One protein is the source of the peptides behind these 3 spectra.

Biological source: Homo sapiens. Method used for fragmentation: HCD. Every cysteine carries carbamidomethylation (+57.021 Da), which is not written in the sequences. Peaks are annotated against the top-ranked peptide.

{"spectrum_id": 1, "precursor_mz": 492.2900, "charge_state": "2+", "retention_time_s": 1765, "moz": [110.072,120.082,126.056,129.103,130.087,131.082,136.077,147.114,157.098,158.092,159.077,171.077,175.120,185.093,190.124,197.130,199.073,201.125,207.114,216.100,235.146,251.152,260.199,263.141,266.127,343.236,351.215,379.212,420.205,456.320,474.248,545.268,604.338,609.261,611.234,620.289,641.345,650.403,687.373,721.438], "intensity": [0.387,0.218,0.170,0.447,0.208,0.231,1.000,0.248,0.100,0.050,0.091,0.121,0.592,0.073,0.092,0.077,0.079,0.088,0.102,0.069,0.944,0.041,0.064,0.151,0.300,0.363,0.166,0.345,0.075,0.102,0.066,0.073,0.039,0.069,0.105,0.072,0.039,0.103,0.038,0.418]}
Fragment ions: 147.11 is y1 +K, 343.24 is y3 +PV, 456.32 is y4 +L, 650.40 is y6 +GH, 721.44 is y7 +A, 263.14 is b2 +YV, 641.35 is b6, 129.10 is y1-H2O, 130.09 is y1-NH3, 235.15 is a2, 197.13 is PV internal, 251.15 is HL internal, 266.13 is AGH internal, 379.21 is AGHL internal, 110.07 is H immonium, 136.08 is Y immonium
Candidate: YVAGHLPVK [99%]

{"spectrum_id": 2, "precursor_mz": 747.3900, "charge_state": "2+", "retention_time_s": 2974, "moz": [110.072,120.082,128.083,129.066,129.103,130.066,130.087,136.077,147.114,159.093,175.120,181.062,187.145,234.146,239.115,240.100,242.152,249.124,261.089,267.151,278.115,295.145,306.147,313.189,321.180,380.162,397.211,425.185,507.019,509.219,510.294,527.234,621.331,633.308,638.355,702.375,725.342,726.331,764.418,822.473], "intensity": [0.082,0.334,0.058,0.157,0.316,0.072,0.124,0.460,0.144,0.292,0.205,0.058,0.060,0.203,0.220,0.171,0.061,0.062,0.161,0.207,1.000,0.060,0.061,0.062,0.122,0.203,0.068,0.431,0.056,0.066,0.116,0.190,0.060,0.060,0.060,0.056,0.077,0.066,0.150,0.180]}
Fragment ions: 147.11 is y1 +K, 234.15 is y2 +S, 397.21 is y3 +Y, 510.29 is y4 +L, 638.36 is y5 +Q, 822.47 is y7 +AI, 129.10 is y1-H2O, 130.09 is y1-NH3, 621.33 is y5-NH3, 239.12 is b2-H2O, 240.10 is b2-NH3, 527.23 is b4-NH3, 725.34 is b6-H2O, 726.33 is b6-NH3, 242.15 is IQ internal, 313.19 is QAI internal, 136.08 is Y immonium, 159.09 is W immonium
Candidate: QQWTQAIQLYSK [90%]

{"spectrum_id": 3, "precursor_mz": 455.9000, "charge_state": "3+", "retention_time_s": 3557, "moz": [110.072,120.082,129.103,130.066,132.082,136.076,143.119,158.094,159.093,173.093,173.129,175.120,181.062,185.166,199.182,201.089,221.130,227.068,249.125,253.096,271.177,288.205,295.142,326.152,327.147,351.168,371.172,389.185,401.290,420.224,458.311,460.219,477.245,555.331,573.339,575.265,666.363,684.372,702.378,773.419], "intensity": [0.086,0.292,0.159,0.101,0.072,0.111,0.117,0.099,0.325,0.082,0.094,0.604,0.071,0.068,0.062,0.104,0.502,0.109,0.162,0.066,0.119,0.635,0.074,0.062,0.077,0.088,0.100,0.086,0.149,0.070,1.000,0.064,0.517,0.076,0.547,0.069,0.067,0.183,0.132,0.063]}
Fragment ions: 175.12 is y1 +R, 288.21 is y2 +I, 401.29 is y3 +L, 458.31 is y4 +G, 573.34 is y5 +D, 702.38 is y6 +E, 773.42 is y7 +A, 249.13 is b2 +TF, 158.09 is y1-NH3, 271.18 is y2-NH3, 555.33 is y5-H2O, 684.37 is y6-H2O, 575.27 is b5-H2O, 221.13 is a2, 173.09 is AE-CO internal, 201.09 is AE internal, 120.08 is F immonium, 159.09 is W immonium
Candidate: TFWSAAEDGLIR [99%]

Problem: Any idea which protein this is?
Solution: WD and tetratricopeptide repeats protein 1 (WDTC1, Q8N5D0).

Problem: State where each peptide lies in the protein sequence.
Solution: TFWSAAEDGLIR (149-160), YVAGHLPVK (250-258), QQWTQAIQLYSK (376-387).

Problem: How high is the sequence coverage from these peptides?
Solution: 5% (33 of 677 residues).